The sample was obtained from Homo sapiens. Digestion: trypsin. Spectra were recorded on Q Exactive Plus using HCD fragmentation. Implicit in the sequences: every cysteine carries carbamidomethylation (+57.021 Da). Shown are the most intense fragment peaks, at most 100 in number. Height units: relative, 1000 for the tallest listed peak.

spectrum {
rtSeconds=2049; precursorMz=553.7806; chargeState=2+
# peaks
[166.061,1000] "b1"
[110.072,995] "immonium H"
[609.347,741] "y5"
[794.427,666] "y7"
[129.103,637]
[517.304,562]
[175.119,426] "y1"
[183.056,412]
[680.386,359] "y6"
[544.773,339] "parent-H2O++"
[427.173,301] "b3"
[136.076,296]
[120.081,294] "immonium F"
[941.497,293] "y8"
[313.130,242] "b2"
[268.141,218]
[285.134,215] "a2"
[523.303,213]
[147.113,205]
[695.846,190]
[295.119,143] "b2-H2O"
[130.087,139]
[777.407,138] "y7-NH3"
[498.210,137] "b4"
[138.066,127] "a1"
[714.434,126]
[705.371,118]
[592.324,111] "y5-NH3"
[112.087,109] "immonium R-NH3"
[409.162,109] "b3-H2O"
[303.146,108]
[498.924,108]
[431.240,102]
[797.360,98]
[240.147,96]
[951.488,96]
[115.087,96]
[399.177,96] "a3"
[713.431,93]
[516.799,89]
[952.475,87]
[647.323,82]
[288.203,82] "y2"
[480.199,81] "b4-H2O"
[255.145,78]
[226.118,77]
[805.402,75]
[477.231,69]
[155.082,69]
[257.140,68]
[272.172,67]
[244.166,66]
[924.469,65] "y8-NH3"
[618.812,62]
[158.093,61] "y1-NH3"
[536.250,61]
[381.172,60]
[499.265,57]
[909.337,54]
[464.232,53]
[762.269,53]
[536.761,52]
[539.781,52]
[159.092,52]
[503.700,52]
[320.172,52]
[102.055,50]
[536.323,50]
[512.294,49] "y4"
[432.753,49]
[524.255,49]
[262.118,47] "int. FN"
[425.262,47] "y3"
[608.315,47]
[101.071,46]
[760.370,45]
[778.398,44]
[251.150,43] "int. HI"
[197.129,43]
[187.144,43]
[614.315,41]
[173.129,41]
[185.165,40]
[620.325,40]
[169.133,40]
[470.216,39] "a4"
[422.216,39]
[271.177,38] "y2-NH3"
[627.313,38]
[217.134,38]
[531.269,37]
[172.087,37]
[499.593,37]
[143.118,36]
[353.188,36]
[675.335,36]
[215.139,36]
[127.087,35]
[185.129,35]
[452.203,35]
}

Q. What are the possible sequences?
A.
* [Formyl]-HFNAPSHIR (confidence 90%)

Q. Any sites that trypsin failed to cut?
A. None were missed.

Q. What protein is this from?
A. Large ribosomal subunit protein uL24 (RPL26, P61254), residues 18 to 26.